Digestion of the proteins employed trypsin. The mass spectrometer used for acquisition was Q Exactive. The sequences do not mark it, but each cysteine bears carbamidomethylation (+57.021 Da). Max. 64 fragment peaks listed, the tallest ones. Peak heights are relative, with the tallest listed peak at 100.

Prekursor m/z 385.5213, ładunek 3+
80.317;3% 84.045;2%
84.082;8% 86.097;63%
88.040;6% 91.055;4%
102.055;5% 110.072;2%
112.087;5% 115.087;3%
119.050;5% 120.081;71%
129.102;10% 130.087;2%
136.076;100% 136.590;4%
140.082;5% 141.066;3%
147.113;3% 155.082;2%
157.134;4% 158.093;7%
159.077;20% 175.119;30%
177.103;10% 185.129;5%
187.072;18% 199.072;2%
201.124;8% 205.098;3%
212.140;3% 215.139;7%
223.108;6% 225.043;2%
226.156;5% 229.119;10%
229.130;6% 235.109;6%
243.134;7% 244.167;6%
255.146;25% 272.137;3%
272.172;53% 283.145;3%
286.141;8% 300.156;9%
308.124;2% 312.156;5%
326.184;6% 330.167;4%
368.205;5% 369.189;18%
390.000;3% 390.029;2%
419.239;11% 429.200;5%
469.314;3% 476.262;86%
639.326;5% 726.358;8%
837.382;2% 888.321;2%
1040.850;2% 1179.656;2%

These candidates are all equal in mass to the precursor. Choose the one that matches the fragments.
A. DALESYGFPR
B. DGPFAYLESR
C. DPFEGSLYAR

Option A, DALESYGFPR. Matched ions (b and y): 10 for A, 1 for B and 1 for C.

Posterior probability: 99%
Peak assignments:
Imm-Y	136.08
y4+	476.26
Imm-F	120.08
Imm-L/I	86.10
y2+	272.17
y1+	175.12
y2-NH3+	255.15
a2+	159.08
b2+	187.07
y3+	419.24
int(GF-CO)	177.10
b3+	300.16
y6+	726.36
int(LE-CO)	215.14
int(LE)	243.13
y1-NH3+	158.09
a1+	88.04
Imm-R-NH3	112.09
int(LES-H2O)	312.16
Imm-E	102.06
y5+	639.33
b4+	429.20
int(AL)	185.13
int(LES)	330.17
int(AL-CO)	157.13
y2++	136.59
int(GF)	205.10
y7-H2O+	837.38
Imm-E-H2O	84.05
int(SYG)	308.12